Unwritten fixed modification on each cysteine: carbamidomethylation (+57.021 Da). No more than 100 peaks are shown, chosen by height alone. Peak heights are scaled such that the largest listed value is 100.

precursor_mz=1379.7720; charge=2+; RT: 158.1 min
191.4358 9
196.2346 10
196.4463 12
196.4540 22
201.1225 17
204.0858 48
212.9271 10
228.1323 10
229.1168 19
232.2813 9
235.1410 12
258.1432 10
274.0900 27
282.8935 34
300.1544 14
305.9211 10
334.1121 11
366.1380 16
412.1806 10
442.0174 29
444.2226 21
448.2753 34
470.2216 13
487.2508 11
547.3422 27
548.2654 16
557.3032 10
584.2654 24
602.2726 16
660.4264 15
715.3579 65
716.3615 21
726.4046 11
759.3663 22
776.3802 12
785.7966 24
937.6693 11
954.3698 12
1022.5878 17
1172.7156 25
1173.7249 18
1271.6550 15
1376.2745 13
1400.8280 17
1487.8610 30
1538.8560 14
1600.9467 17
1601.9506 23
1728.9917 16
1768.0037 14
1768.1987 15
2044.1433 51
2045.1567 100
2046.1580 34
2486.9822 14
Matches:
1. DIATSNLPAFQLSDIATNLLIVTLSK (90%)
Mods: none
Calculated mass: 2757.5164 Da
Precursor mass error: +4.7 ppm
Intensity explained: 59%
Protein match: Leucine rich pentatricopeptide repeat containing (LRPPRC, A0A671YBL8)
Species: Sparus aurata
Observed mass: 2757.529 Da
Explained peaks:
448.2753,y4
547.3422,y5
660.4264,y6
1172.7156,y11
1400.8280,y13
1487.8610,y14
1600.9467,y15
1728.9917,y16
2044.1433,y19
1022.5878,y19^2
229.1168,b2
300.1544,b3
602.2726,b6
715.3579,b7
1271.6550,b12
470.2216,b5-18
584.2654,b6-18
201.1225,a2
228.1323,internal-NL
444.2226,internal-PAFQ
557.3032,internal-PAFQL
716.3615,b7 iso1
1173.7249,y11 iso1
1601.9506,y15 iso1
2045.1567,y19 iso1
2046.1580,y19 iso2

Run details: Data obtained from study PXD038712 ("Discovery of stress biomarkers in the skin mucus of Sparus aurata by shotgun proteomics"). Source species: Sparus aurata. The sample: material: skin mucus; treatment: hypoxia. Digestion of the proteins employed trypsin. The measurements were made on Q Exactive.